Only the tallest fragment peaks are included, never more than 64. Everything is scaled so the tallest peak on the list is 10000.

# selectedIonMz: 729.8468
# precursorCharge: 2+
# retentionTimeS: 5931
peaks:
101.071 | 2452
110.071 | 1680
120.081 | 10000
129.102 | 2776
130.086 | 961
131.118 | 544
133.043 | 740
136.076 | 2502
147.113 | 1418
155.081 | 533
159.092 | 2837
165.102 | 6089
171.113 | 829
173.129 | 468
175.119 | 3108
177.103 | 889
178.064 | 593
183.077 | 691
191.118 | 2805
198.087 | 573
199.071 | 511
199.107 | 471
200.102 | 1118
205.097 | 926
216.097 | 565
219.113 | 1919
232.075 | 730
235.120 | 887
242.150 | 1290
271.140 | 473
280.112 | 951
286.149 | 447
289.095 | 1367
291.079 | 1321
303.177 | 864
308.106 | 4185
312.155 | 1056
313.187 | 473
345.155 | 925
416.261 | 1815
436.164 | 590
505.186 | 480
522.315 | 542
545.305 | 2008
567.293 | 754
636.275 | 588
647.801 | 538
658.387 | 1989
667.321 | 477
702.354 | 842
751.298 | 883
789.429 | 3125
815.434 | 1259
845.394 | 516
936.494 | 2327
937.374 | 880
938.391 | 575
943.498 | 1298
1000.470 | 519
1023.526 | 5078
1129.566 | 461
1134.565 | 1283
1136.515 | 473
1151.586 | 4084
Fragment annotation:
y1+ 175.119
y2+ 303.177
y3+ 416.261
y4+ 545.305
y5+ 658.387
y6+ 789.429
y7+ 936.494
y8+ 1023.526
y9+ 1151.586
b2+ 308.106
b3+ 436.164
y2-NH3+ 286.149
y9-NH3+ 1134.565
y9-H2O++ 567.293
y10-NH3++ 647.801
b4-H2O+ 505.186
a2+ 280.112
internal QS-H2O 198.087
internal QS 216.097
internal LQ 242.150
internal C(cam)Q 289.095
Q immonium 101.071
F immonium 120.081
C(cam) immonium 133.043
Leading candidate: FC(cam)QSFMLELQR, probability 99%
Calculated mass: 1457.6795 Da; Precursor error: -0.3 ppm; Intensity explained: 53%; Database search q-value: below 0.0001; Observed mass: 1457.679 Da

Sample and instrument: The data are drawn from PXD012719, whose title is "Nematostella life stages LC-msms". The analysed material came from Nematostella vectensis. Enzyme: trypsin. Instrument: Q Exactive, HCD.